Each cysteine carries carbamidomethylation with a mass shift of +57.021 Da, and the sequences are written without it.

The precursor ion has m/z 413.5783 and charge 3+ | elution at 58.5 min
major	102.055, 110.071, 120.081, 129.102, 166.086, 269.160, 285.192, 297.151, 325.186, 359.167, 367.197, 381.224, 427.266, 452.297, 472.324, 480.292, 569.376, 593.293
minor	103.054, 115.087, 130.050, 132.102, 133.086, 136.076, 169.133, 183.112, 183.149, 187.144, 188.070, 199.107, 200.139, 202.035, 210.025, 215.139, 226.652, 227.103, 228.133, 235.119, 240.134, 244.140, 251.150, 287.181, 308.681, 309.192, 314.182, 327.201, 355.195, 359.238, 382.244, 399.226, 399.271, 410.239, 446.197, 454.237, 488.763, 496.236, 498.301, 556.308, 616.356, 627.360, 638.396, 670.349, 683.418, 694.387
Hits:
1. KANLENPIRLA [99%]
Molecular formula: C54H95N17O16
Precursor mass error: -1.0 ppm
Share of listed intensity explained: 28%
Protein: Pyruvate dehydrogenase protein X component, mitochondrial (PDHX, O00330)
Species: Homo sapiens
Observed mass: 1237.713 Da
Ion assignments: y5 (569.376), y5++ (285.192), immonium E (102.055), int NPI (325.186), b4 (427.266), y4 (472.324), y3 (359.238), b5 (556.308), y6 (683.418), b4-NH3 (410.239), b2 (200.139), b3 (314.182), b2-NH3 (183.112), b6 (670.349), a4 (399.271)

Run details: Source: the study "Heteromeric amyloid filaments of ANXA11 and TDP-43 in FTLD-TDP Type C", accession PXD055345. Sampled organism(s): Homo sapiens. Recorded for this sample: material: prefrontal cortex, sarkosyl-insoluble filament extract; clinical group: FTLD-TDP type C; extract: sarkosyl-insoluble, chymotrypsin digest; fraction: 3. For digestion, chymotrypsin was used. MS instrument: Q Exactive Plus | fragmentation: HCD.